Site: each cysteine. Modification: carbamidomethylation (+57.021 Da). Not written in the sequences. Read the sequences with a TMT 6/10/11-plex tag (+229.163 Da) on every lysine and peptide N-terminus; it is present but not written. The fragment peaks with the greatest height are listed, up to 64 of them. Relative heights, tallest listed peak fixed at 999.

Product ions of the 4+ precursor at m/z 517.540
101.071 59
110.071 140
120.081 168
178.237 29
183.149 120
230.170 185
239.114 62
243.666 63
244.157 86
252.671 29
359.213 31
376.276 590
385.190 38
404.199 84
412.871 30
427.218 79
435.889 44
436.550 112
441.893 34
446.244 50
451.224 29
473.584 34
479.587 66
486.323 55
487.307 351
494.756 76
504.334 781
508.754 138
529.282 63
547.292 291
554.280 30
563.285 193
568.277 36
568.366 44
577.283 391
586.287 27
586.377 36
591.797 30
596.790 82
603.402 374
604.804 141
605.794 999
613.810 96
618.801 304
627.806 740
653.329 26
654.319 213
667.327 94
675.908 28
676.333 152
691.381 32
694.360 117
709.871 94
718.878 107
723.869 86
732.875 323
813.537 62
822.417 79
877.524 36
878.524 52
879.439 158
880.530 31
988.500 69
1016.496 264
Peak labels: y1 376.276; y2 504.334; y2++ 252.671; y3 603.402; y5 813.537; b1 359.213; b2 446.244; b3 547.292; b4 694.360; b5 822.417; b6 879.439; b7 1016.496; b7++ 508.754; b8++ 577.283; b8+++ 385.190; b9++ 627.806; b10++ 676.333; b10+++ 451.224; b11++ 732.875; y2-H2O 486.323; y2-NH3 487.307; y2-NH3++ 244.157; y3-NH3 586.377; b3-H2O 529.282; b8-H2O++ 568.277; b9-H2O++ 618.801; b10-H2O++ 667.327; b11-H2O++ 723.869; a7 988.500; int(HT) 239.114; imm Q 101.071; imm H 110.071; imm F 120.081; whole tag 230.170
Sequences that fit:
#1 ESTFQGHHTPIVQK | 99%
Mods: only the fixed ones | Calculated mass: 2066.1315 Da | Neutral mass: 2066.131 Da | Residues the ladder does not order: none

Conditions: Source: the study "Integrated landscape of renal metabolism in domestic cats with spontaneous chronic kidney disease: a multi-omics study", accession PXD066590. The sample was sourced from Felis catus. The proteins had been digested by trypsin. Tandem mass spectra were obtained on Orbitrap Fusion Lumos.